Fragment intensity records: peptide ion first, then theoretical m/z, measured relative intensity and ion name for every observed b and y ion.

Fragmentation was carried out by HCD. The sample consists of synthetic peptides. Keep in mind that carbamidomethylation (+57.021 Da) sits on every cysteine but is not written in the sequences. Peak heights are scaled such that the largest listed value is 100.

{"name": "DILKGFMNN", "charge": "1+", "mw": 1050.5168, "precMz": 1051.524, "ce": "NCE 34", "data": {"133.0608": [4, "y1+"], "229.1183": [100, "b2+"], "247.1037": [22, "y2+"], "342.2024": [31, "b3+"], "378.1442": [9, "y3+"], "470.2973": [10, "b4+"], "525.2126": [2, "y4+"], "527.3188": [54, "b5+"], "582.2341": [5, "y5+"], "674.3872": [34, "b6+"], "710.3290": [63, "y6+"], "805.4277": [15, "b7+"], "823.4131": [16, "y7+"], "919.4706": [8, "b8+"], "936.4971": [2, "y8+"]}}

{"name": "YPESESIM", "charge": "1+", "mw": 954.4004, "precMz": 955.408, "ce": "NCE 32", "data": {"261.1234": [90, "b2+"], "390.1660": [100, "b3+"], "477.1980": [40, "b4+"], "606.2406": [46, "b5+"], "693.2726": [58, "b6+"], "792.3444": [32, "y7+"], "806.3567": [18, "b7+"]}}

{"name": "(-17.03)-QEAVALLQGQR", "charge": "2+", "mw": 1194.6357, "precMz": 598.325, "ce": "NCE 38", "data": {"175.1190": [20, "y1+"], "241.0819": [10, "b2+"], "303.1775": [3, "y2+"], "312.1190": [36, "b3+"], "360.1990": [32, "y3+"], "411.1874": [70, "b4+"], "482.2245": [34, "b5+"], "488.2576": [45, "y4+"], "595.3086": [2, "b6+"], "601.3416": [77, "y5+"], "714.4257": [60, "y6+"], "785.4628": [100, "y7+"], "884.5312": [5, "y8+"], "955.5684": [1, "y9+"]}}

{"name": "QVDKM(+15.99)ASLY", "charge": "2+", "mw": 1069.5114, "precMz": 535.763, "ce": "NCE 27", "data": {"182.0812": [100, "y1+"], "228.1343": [9, "b2+"], "295.1652": [34, "y2+"], "345.1680": [2, "b6++"], "382.1973": [3, "y3+"], "388.6840": [11, "b7++"], "445.2260": [8, "b8++"], "471.2562": [2, "b4+"], "600.2698": [3, "y5+"], "618.2916": [2, "b5+"], "689.3287": [6, "b6+"], "728.3647": [5, "y6+"], "776.3607": [24, "b7+"], "843.3917": [31, "y7+"], "889.4448": [15, "b8+"], "942.4601": [5, "y8+"]}}

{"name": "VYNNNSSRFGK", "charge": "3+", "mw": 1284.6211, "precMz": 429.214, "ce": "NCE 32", "data": {"147.1128": [33, "y1+"], "204.1343": [25, "y2+"], "263.1390": [8, "b2+"], "341.1876": [8, "y6++"], "351.2027": [21, "y3+"], "398.2090": [21, "y7++"], "455.2305": [29, "y8++"], "507.3038": [12, "y4+"], "512.2520": [58, "y9++"], "593.7836": [25, "y10++"], "594.3358": [54, "y5+"], "681.3679": [100, "y6+"], "795.4108": [96, "y7+"], "909.4537": [71, "y8+"], "1023.4966": [21, "y9+"]}}

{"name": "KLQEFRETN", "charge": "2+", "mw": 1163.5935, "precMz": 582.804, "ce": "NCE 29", "data": {"133.0608": [62, "y1+"], "234.1084": [10, "y2+"], "242.1863": [22, "b2+"], "370.2449": [12, "b3+"], "462.2145": [7, "y7++"], "499.2875": [7, "b4+"], "516.7773": [30, "b8++"], "519.2521": [12, "y4+"], "666.3206": [23, "y5+"], "795.3632": [37, "y6+"], "923.4218": [100, "y7+"], "1036.5059": [73, "y8+"]}}

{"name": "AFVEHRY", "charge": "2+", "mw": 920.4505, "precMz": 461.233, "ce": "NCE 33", "data": {"182.0812": [8, "y1+"], "219.1128": [42, "b2+"], "302.6455": [3, "y4++"], "318.1812": [4, "b3+"], "338.1823": [10, "y2+"], "352.1797": [16, "y5++"], "425.7140": [12, "y6++"], "475.2412": [68, "y3+"], "604.2838": [84, "y4+"], "703.3522": [100, "y5+"], "850.4206": [7, "y6+"]}}

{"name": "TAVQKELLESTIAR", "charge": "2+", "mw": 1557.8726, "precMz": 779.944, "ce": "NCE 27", "data": {"173.0921": [29, "b2+"], "272.1605": [29, "b3+"], "400.2191": [29, "b4+"], "547.3198": [29, "y5+"], "580.3377": [29, "y10++"], "644.3670": [43, "y11++"], "657.3566": [29, "b6+"], "676.3624": [43, "y6+"], "693.9012": [57, "y12++"], "770.4407": [29, "b7+"], "789.4465": [57, "y7+"], "883.5247": [14, "b8+"], "902.5306": [57, "y8+"], "1031.5731": [100, "y9+"], "1159.6681": [57, "y10+"], "1287.7267": [29, "y11+"]}}

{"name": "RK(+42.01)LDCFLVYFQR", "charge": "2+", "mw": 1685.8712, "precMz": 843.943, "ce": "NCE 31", "data": {"175.1190": [35, "y1+"], "303.1775": [5, "y2+"], "450.2459": [4, "y3+"], "488.2577": [14, "b7++"], "537.7919": [4, "b8++"], "555.3250": [97, "b4+"], "613.3093": [6, "y4+"], "712.3777": [4, "y5+"], "825.4617": [3, "y6+"], "862.4240": [5, "b6+"], "975.5081": [23, "b7+"], "1074.5764": [42, "b8+"], "1132.5608": [100, "y8+"], "1237.6398": [25, "b9+"], "1247.5878": [15, "y9+"], "1360.6719": [11, "y10+"], "1384.7083": [12, "b10+"], "1512.7667": [14, "b11+"], "1530.7773": [20, "y11+"]}}

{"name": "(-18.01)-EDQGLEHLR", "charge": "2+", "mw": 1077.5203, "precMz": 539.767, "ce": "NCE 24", "data": {"175.1190": [29, "y1+"], "227.0663": [4, "b2+"], "277.6559": [1, "y4++"], "288.2030": [32, "y2+"], "334.1979": [4, "y5++"], "355.1248": [29, "b3+"], "362.7086": [23, "y6++"], "412.1463": [84, "b4+"], "425.2619": [65, "y3+"], "426.7379": [81, "y7++"], "484.2514": [3, "y8++"], "525.2303": [29, "b5+"], "554.3045": [100, "y4+"], "654.2729": [5, "b6+"], "667.3886": [15, "y5+"], "724.4100": [31, "y6+"], "791.3318": [18, "b7+"], "904.4159": [16, "b8+"]}}

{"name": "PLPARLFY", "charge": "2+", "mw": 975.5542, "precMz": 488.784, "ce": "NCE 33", "data": {"182.0812": [4, "y1+"], "211.1441": [11, "b2+"], "383.7159": [12, "y6++"], "598.3348": [1, "y4+"], "669.3719": [6, "y5+"], "766.4246": [100, "y6+"], "879.5087": [6, "y7+"]}}

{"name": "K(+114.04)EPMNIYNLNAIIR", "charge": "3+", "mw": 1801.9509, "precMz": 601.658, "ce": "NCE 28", "data": {"175.1190": [8, "y1+"], "288.2030": [11, "y2+"], "350.2292": [2, "y6++"], "357.6656": [6, "b5++"], "372.1878": [17, "b2+"], "401.2871": [15, "y3+"], "407.2507": [2, "y7++"], "414.2076": [9, "b6++"], "472.3242": [26, "y4+"], "488.7823": [4, "y8++"], "495.7393": [4, "b7++"], "552.7607": [5, "b8++"], "586.3671": [76, "y5+"], "600.2810": [11, "b4+"], "609.3028": [6, "b9++"], "699.4512": [45, "y6+"], "701.8428": [3, "b11++"], "714.3239": [83, "b5+"], "813.4941": [100, "y7+"], "827.4080": [85, "b6+"], "976.5574": [43, "y8+"], "990.4713": [11, "b7+"], "1089.6415": [2, "y9+"], "1104.5143": [13, "b8+"], "1203.6844": [1, "y10+"]}}

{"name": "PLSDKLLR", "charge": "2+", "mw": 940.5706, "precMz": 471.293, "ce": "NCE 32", "data": {"175.1190": [13, "y1+"], "211.1441": [21, "b2+"], "265.1947": [1, "y4++"], "288.2030": [4, "y2+"], "298.1761": [4, "b3+"], "322.7081": [1, "y5++"], "366.2242": [12, "y6++"], "401.2871": [8, "y3+"], "413.2031": [4, "b4+"], "422.7662": [19, "y7++"], "529.3820": [29, "y4+"], "541.2980": [1, "b5+"], "644.4090": [12, "y5+"], "654.3821": [1, "b6+"], "731.4410": [100, "y6+"], "767.4662": [1, "b7+"], "844.5251": [38, "y7+"]}}